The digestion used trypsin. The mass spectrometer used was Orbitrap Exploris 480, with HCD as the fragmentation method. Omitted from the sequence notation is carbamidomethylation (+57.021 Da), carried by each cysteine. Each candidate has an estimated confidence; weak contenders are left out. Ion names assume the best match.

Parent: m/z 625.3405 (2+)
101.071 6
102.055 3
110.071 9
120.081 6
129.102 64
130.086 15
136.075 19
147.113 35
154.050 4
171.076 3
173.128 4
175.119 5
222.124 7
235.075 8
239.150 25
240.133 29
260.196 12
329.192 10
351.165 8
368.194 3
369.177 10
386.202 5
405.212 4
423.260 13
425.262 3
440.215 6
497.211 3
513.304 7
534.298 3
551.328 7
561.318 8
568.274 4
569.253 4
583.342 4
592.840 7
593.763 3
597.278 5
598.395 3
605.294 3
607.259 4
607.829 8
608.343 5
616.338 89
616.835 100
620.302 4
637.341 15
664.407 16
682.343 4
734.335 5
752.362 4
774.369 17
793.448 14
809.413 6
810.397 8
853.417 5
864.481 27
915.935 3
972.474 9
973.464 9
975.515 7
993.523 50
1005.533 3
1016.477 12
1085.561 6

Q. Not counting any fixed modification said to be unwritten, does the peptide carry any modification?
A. None to report.

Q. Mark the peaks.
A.
147.113 → y1
260.196 → y2
423.260 → y3
664.407 → y5
793.448 → y6
864.481 → y7
993.523 → y8
561.318 → y9^2
386.202 → b3
129.102 → y1-H2O
130.086 → y1-NH3
975.515 → y8-H2O
239.150 → b2-H2O
240.133 → b2-NH3
368.194 → b3-H2O
369.177 → b3-NH3
440.215 → b4-NH3
568.274 → b5-H2O
569.253 → b5-NH3
682.343 → b6-NH3
809.413 → b7-H2O
810.397 → b7-NH3
405.212 → b7-H2O^2
972.474 → b8-H2O
973.464 → b8-NH3
1085.561 → b9-H2O
101.071 → a1
616.338 → precursor-H2O^2
616.835 → precursor-NH3^2
102.055 → imm(E)
136.075 → imm(Y)

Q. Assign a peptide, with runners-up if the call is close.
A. QKEAELQYIK (99%)